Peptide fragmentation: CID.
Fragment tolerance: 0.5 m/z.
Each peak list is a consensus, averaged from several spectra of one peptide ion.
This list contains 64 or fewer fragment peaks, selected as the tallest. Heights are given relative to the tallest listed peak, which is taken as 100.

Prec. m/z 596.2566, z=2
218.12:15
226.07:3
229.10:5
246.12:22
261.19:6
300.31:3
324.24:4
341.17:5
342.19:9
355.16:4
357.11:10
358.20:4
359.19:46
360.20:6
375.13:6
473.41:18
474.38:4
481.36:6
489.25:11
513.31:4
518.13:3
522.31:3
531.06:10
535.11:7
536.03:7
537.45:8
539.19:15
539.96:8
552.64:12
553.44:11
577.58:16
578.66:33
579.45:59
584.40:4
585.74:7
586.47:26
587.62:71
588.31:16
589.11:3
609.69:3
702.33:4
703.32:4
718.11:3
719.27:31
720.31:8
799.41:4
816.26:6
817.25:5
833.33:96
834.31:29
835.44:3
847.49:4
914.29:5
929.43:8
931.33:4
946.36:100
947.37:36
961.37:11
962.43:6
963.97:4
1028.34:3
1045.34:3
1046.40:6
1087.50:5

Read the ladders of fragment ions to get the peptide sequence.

Charge 2+ and m/z 596.2566 put the neutral mass of the precursor at 1190.499 Da.

From the C-terminus, the y series, with water plus one proton (19.018) as its origin:
y2 261.19: +242.17 = a gap that could be E + L/I, or K/Q + N
y3 375.13: +113.94 = N
y4 489.25: +114.12 = N
y6 719.27: +230.02 = a gap that could be D + D, or E + T, or M + V
y7 833.33: +114.06 = N
y8 946.36: +113.03 = L/I
From the final y ion to the whole peptide (MH+): 245.15 = a gap that could be M + N

The b ladder begins at 1.007 (a proton) and is read from the N-terminus:
b2 246.12: +245.11 = a gap that could be M + N
b3 359.19: +113.07 = L/I
b5 588.31: +229.12 = a gap that could be D + N, or K/Q + T
b6 703.32: +115.01 = D
b8 931.33: +228.01 = a gap that could be D + L/I, or E + V, or M + P, or N + N
b9 1045.34: +114.01 = N
MH+ less water exceeds the last b ion by 128.16, corresponding to K/Q

Across the two ladders, b 588.31 to the complement of y 719.27: 115.07 = D

Reading, N- to C-terminus: <245.11>LNDDNNN(K/Q) (unresolved stretches are given as masses). Any L could be I.

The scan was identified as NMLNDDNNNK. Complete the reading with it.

245.11: NM, 245.083 by calculation
Whole peptide: calculated 1190.499 Da, measured 1190.499.

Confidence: 0.99
Labelled peaks:
261.19,y2
375.13,y3
489.25,y4
719.27,y6
833.33,y7
946.36,y8
539.19,y9(2+)
246.12,b2
359.19,b3
588.31,b5
703.32,b6
931.33,b8
1045.34,b9
357.11,y3-H2O
702.33,y6-NH3
816.26,y7-NH3
929.43,y8-NH3
229.10,b2-NH3
341.17,b3-H2O
342.19,b3-NH3
799.41,b7-H2O
914.29,b8-NH3
1028.34,b9-NH3
218.12,a2
587.62,precursor-H2O(2+)
720.31,y6+i
834.31,y7+i
947.37,y8+i